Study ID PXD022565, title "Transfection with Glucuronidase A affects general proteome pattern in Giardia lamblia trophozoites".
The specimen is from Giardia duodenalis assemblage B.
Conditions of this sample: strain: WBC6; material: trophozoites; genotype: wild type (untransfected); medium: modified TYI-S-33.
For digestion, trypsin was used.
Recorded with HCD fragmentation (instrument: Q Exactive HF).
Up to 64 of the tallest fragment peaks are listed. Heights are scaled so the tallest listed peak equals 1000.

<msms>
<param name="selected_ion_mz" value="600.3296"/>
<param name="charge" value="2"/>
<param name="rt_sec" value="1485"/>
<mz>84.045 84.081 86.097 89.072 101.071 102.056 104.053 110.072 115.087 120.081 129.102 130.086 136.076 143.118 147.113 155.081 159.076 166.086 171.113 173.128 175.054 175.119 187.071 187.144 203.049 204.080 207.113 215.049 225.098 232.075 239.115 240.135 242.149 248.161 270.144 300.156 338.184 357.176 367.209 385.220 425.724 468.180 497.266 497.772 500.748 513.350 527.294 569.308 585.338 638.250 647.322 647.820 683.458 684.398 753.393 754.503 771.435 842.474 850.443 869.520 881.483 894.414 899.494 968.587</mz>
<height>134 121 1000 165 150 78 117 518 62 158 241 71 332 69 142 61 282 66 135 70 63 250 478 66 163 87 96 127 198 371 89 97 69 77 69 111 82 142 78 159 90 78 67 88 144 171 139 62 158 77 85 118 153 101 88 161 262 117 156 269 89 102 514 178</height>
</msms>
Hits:
  AC[Carbamidomethyl]VDAGLPIKR [probable]
Elemental formula: C51H90N16O15S | Matched intensity: 26% | Neutral mass: 1198.645 Da | Order not shown by the fragments: A1-C2, D4-A5, G6-L7, P8-K10
Assigned peaks: 175.119 -> y1 +R | 513.350 -> y4 +PIK | 683.458 -> y6 +GL | 869.520 -> y8 +DA | 968.587 -> y9 +V | 232.075 -> b2 +AC[Carbamidomethyl] | 204.080 -> a2 | 242.149 -> int AGL | 84.081 -> imm. K-NH3 | 86.097 -> imm. L/I
Further peaks fit a co-eluting peptide: DALGASVSLHTK (2+), giving 147.113 -> y1 | 187.071 -> b2 | 248.161 -> y2 | 300.156 -> b3 | 357.176 -> b4 | 385.220 -> y3 | 585.338 -> y5 | 771.435 -> y7 | 842.474 -> y8 | 899.494 -> y9